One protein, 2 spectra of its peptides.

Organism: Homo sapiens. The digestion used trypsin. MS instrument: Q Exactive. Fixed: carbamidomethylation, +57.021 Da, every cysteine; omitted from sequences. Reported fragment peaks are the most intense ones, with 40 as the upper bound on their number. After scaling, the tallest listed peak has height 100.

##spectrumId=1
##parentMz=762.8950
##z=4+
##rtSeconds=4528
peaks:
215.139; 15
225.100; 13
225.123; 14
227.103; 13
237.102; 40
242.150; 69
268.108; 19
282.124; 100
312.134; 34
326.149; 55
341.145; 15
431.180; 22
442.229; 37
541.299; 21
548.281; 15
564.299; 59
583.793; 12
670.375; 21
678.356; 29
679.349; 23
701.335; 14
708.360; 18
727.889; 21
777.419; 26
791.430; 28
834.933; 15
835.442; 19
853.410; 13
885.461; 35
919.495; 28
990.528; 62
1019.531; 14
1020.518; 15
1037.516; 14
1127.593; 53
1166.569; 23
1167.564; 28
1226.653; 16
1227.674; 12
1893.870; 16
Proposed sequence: LQVEHTVTEEITDVDLVHAQIHVAEGR[+10.0083] (0.95)
Peak annotations:
* 215.139 = int. IT
* 225.123 = b2-NH3
* 242.150 = b2
* 442.229 = y4
* 541.299 = y5
* 564.299 = y10 2+
* 583.793 = b10 2+
* 670.375 = y12 2+
* 678.356 = y6
* 708.360 = b6
* 727.889 = y13 2+
* 777.419 = y14 2+
* 791.430 = y7
* 834.933 = y15 2+
* 885.461 = y16 2+
* 919.495 = y8
* 990.528 = y9
* 1019.531 = b9-H2O
* 1020.518 = b9-NH3
* 1037.516 = b9
* 1127.593 = y10
* 1166.569 = b10
* 1167.564 = b10 M+1
* 1226.653 = y11

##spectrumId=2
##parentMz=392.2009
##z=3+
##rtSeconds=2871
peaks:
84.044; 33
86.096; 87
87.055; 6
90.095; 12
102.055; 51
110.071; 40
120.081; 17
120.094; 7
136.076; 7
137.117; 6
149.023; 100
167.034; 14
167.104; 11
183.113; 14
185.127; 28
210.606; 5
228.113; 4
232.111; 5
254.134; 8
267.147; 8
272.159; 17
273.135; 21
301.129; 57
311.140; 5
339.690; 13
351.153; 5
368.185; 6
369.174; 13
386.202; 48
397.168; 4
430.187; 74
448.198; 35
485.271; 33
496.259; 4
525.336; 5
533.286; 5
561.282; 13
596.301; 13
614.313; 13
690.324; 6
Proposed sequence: HYFIEVNSR[+10.0083] (0.99)
Peak annotations:
* 84.044 = imm(E-H2O)
* 86.096 = imm(L/I)
* 87.055 = imm(N)
* 102.055 = imm(E)
* 110.071 = imm(H)
* 120.081 = imm(F)
* 136.076 = imm(Y)
* 185.127 = y1
* 272.159 = y2
* 273.135 = a2
* 301.129 = b2
* 311.140 = int. YF
* 369.174 = y3-NH3
* 386.202 = y3
* 430.187 = b3-H2O
* 448.198 = b3
* 485.271 = y4
* 533.286 = a4
* 561.282 = b4
* 596.301 = y5-H2O
* 614.313 = y5
* 690.324 = b5

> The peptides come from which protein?
Pyruvate carboxylase, mitochondrial (PC, P11498).

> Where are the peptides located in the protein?
HYFIEVNSR (320-328), LQVEHTVTEEITDVDLVHAQIHVAEGR (329-355).

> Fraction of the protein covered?
3% of the protein: 36 of 1178 residues.